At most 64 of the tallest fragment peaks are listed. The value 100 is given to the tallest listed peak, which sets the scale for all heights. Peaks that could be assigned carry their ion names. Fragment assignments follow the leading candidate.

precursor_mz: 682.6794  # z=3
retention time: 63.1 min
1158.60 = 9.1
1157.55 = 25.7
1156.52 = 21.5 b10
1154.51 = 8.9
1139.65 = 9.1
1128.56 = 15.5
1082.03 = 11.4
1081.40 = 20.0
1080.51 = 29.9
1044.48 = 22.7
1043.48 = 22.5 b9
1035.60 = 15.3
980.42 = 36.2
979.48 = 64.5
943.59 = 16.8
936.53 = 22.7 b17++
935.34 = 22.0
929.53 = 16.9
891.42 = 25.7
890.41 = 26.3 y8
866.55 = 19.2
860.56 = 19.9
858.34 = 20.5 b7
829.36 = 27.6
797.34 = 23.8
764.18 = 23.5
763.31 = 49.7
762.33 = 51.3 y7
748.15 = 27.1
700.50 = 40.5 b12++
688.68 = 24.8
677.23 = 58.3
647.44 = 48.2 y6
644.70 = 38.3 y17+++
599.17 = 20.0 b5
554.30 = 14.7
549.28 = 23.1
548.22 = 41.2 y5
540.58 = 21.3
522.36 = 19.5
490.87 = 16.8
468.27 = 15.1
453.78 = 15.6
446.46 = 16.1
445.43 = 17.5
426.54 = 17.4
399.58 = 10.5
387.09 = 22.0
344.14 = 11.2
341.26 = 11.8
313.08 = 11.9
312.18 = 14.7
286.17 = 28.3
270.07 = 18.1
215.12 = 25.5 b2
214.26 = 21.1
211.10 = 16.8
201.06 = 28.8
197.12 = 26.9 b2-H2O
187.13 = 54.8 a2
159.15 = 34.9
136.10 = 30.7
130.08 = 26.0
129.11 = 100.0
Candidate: DVLRDMQQGLKDVGANMR - secure, 99%
PTMs: none; Calculated monoisotopic mass: 2045.0146 Da; Bonds covered: 10 of 17; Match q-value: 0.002; Organism: Mus musculus; Precursor neutral mass: 2045.016 Da

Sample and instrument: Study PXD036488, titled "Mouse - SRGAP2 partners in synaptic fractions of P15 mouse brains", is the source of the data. Origin (species): Mus musculus. Sample details: strain: Swiss; material: brain synaptic membrane fraction; time: postnatal day 15; extract: co-immunoprecipitation, on-bead tryptic digest. Proteins were digested with trypsin. Fragment spectra were generated by HCD and measured on Orbitrap Fusion. Fragment m/z values are accurate only to about 0.5.